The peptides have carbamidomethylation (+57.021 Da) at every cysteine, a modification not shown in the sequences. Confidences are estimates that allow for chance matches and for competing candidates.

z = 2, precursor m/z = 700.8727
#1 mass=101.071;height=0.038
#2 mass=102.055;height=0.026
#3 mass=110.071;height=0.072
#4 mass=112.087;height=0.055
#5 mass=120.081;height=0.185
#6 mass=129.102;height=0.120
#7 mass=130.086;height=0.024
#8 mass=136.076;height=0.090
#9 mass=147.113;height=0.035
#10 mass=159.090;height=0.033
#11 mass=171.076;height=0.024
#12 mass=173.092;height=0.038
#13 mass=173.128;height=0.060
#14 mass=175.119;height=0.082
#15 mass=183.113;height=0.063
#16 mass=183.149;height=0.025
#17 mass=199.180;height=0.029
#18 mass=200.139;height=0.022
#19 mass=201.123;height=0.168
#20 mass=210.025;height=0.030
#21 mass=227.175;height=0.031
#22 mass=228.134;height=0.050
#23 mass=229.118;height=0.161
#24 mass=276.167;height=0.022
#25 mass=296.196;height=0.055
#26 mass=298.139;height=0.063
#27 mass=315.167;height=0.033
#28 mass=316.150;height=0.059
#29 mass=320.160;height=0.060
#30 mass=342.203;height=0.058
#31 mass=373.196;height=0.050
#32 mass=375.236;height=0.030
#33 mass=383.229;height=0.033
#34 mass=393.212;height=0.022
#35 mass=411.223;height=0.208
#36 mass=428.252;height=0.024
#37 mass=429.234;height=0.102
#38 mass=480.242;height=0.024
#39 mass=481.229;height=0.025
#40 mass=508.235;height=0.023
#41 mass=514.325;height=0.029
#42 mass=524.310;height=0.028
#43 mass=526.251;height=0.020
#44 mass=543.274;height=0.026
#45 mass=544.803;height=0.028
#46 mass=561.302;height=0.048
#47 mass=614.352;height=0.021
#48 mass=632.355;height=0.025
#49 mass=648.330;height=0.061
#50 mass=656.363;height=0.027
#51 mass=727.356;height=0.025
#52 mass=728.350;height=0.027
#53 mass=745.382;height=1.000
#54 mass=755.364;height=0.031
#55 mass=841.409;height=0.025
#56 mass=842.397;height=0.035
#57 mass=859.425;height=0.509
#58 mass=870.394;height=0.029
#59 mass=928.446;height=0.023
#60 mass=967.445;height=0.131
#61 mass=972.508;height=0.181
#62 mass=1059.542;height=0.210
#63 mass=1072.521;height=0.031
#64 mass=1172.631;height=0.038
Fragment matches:
y7 745.382
y8 859.425
y10 1059.542
b4-18 411.223
y9 972.508
a2 201.123
b2 229.118
b4 429.234
y1 175.119
internal DLS-18 298.139
y6 648.330
internal DLS 316.150
b3 342.203
imm R-17 112.087
internal LN 228.134
y7^2+ 373.196
y5 561.302
y11 1172.631
y8-17 842.397
internal SLN 315.167
y3 375.236
b5-18 524.310
y7-17 728.350
b6 656.363
imm E 102.055
y8-18 841.409
internal LSLN 428.252
internal LN-28 200.139
y2 276.167
Interpretation: LDLSLNPSGEVTR 99%
Calculated mass: 1399.7307 Da; Precursor mass error: +0.1 ppm; Share of listed intensity explained: 69%; Bond coverage: 10 of 12; From protein: CD166 antigen (ALCAM, Q13740); Species: Homo sapiens; Measured neutral mass: 1399.731 Da; Residues whose order the peaks leave open: L1-D2, G9-E10

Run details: Material from Homo sapiens was analysed. Conditions of this sample: material: lung tissue; clinical group: adjacent non-malignant lung tissue; method: nanoLC-MS/MS, Q Exactive Plus, data-dependent, label-free. The spectra were recorded with HCD fragmentation.